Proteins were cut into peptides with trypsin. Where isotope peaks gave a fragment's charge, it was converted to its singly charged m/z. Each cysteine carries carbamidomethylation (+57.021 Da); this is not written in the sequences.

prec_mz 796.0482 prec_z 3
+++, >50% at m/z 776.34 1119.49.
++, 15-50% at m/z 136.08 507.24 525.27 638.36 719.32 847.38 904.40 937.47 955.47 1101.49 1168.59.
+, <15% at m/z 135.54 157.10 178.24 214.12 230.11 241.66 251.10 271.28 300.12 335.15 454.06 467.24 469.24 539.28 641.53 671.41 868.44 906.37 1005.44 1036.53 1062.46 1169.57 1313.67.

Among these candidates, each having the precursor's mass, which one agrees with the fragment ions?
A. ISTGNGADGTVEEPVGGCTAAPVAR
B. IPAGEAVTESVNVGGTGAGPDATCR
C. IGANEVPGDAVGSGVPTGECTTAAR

Selected: B, IPAGEAVTESVNVGGTGAGPDATCR. Ion types: b and y; matched: 0 for A, 14 for B and 0 for C.

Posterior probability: 99%
Ions assigned:
m/z 157.10: internal VG
m/z 214.12: internal VN
m/z 230.11: internal TGA
m/z 335.15: y2
m/z 507.24: y4
m/z 525.27: internal PAGEAV
m/z 539.28: b6
m/z 638.36: b7
m/z 719.32: y6
m/z 776.34: y7
m/z 847.38: y8
m/z 868.44: b9
m/z 904.40: y9
m/z 937.47: b10-H2O
m/z 955.47: b10
m/z 1005.44: y10
m/z 1036.53: b11-H2O
m/z 1062.46: y11
m/z 1101.49: y12-H2O
m/z 1119.49: y12
m/z 1168.59: b12